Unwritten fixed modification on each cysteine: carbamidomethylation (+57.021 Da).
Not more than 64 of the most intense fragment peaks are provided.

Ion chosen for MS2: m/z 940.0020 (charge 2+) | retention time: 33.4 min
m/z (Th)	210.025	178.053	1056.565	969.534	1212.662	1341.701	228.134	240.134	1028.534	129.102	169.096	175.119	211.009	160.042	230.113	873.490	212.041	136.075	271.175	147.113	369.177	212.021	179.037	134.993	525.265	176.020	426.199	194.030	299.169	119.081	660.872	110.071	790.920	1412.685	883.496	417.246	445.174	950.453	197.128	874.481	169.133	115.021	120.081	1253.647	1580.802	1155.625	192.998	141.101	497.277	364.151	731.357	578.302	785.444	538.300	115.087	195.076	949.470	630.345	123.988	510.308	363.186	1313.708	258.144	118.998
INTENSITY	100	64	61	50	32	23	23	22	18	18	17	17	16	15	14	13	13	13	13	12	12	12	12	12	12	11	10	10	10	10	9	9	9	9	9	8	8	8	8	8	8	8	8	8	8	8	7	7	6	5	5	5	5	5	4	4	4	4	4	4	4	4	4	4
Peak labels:
mz,ion
175.119,y_1 +R
417.246,y_3 +LE
785.444,y_7
969.534,y_9 +PS
1056.565,y_10 +S
1155.625,y_11 +V
1212.662,y_12 +G
1341.701,y_13 +Q(deam)
1580.802,y_16 +PAA
790.920,y_16^2
228.134,b_3 +LGG
299.169,b_4 +A
538.300,b_7 +PAA
271.175,a_4
240.134,int APA
369.177,int PAAQ(deam)
426.199,int PAAQ(deam)G
525.265,int PAAQ(deam)GV
Best candidate: LGGAPAAQ(deam)GVSPSPSAILER
P(correct): 0.99
Other contenders: none found
Modified residues: deamidation on Q8
Molecular formula: C81H135N23O28
Precursor error: +2.5 ppm
Share of listed intensity explained: 37%
Bond coverage: 10 of 19
Protein match: SRC kinase signaling inhibitor 1 (SRCIN1, Q9C0H9)
Location: 352-371
Precursor neutral mass: 1877.989 Da
Order not fixed by the main ion series: L1-G3, P5-A7, P12-S13, P14-I17, L18-E19

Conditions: Source organism: Homo sapiens. Recorded for this sample: run type: fraction series; material: post-mortem brain tissue; clinical group: dementia; fraction: ERLIC fraction 05. The digest was prepared with trypsin. Precursors were fragmented using HCD.